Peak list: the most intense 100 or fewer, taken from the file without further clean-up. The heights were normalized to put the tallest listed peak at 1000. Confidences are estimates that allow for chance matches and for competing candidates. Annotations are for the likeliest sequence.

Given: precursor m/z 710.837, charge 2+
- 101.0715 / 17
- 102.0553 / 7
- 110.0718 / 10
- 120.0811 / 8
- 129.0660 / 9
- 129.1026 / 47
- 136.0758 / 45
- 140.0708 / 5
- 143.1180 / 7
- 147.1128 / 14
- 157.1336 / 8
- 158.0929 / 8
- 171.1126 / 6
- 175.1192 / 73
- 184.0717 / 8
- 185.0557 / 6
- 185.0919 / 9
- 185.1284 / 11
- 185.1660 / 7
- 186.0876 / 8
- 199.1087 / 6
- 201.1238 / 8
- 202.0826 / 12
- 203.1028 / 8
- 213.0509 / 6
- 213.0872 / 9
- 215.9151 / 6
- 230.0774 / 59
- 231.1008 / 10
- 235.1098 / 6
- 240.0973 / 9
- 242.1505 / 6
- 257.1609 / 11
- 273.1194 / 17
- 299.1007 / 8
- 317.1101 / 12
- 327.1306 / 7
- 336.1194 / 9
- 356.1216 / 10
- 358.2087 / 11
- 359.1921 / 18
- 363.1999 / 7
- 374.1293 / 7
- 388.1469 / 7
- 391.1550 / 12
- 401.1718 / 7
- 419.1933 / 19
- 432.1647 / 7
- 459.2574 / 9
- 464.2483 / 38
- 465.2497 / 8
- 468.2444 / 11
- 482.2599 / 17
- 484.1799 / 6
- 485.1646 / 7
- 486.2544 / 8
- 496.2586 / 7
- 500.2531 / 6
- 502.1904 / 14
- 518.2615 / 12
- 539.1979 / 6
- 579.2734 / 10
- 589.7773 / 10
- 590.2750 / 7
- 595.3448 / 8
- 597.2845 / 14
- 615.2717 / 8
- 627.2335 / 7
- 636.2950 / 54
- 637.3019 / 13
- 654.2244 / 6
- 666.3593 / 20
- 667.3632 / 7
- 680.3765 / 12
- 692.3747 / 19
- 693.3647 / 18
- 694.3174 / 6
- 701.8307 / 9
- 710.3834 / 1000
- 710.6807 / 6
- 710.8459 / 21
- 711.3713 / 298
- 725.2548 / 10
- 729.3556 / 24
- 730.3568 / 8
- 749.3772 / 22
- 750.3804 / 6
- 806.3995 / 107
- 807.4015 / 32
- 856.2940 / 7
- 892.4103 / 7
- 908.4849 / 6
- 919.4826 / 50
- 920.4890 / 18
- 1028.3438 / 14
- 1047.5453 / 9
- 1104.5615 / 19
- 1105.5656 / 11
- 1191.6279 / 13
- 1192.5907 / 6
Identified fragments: 101.0715: Imm-Q, 143.1180: internal LG-28, 158.0929: y1-17, 171.1126: internal LG, 175.1192: y1, 186.0876: internal GQ, 202.0826: a2, 213.0509: b2-17, 230.0774: b2, 242.1505: internal QL, 273.1194: internal SGQ, 299.1007: b3-18, 317.1101: b3, 356.1216: b4-18, 363.1999: y3, 374.1293: b4, 388.1469: internal DSGQ, 464.2483: y4, 465.2497: y4+i, 484.1799: b5-18, 485.1646: b5-17, 502.1904: b5, 579.2734: y5, 615.2717: b6, 636.2950: y6, 637.3019: y6+i, 701.8307: precursor-18^2, 749.3772: y7, 750.3804: y7+i, 806.3995: y8, 807.4015: y8+i, 919.4826: y9, 920.4890: y9+i, 1047.5453: y10, 1104.5615: y11, 1105.5656: y11+i
Call: NDSGQLGLGDTSTR
Probability correct: 99%
PTMs: none; Formula: C55H93N19O25; Calculated monoisotopic mass: 1419.6590 Da; Backbone bonds with an ion: 11 of 13; Source protein: RCC1-like domain-containing protein (Esi_0227_0022, D7FS37); Position in protein: 103-116; Taxon: Ectocarpus siliculosus

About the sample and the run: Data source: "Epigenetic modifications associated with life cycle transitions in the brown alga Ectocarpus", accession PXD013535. Sample from Ectocarpus siliculosus. Experimental condition: strain: Ec32; material: histones from isolated nuclei; extract: acid-extracted histones, SDS-PAGE gel band, protease digest. The digesting enzyme was trypsin. Fragment spectra were generated by HCD and measured on Q Exactive HF-X.